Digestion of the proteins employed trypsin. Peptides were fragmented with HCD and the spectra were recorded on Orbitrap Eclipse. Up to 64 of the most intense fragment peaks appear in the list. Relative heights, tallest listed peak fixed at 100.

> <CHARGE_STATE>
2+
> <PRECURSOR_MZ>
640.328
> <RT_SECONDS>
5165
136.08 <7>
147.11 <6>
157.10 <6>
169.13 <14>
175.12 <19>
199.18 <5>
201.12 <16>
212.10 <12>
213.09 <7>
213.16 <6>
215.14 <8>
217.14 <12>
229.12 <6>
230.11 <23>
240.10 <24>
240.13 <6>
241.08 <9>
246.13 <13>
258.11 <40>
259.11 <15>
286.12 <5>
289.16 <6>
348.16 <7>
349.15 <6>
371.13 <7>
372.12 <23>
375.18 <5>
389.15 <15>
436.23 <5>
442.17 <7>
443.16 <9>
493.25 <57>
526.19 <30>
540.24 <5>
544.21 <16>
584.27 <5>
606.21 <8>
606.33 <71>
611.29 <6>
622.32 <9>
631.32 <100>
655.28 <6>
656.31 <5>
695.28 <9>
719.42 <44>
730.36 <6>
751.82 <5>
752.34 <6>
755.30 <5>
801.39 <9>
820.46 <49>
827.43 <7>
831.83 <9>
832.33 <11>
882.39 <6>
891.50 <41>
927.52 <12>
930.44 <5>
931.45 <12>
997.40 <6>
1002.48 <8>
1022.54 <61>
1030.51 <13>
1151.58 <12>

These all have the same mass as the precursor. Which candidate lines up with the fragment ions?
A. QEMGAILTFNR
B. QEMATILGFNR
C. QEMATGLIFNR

B - QEMATILGFNR.

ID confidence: 99%
Annotation: y1 (175.12) | internal TI (215.14) | a2 (230.11) | b2-H2O (240.10) | b2-NH3 (241.08) | b2 (258.11) | y2 (289.16) | b3-H2O (371.13) | b3-NH3 (372.12) | b3 (389.15) | y3 (436.23) | b4-H2O (442.17) | b4-NH3 (443.16) | y4 (493.25) | b5-NH3 (544.21) | y5 (606.33) | p-H2O^2 (631.32) | b6-H2O (656.31) | y6 (719.42) | y7 (820.46) | y8 (891.50) | y9 (1022.54) | y10 (1151.58)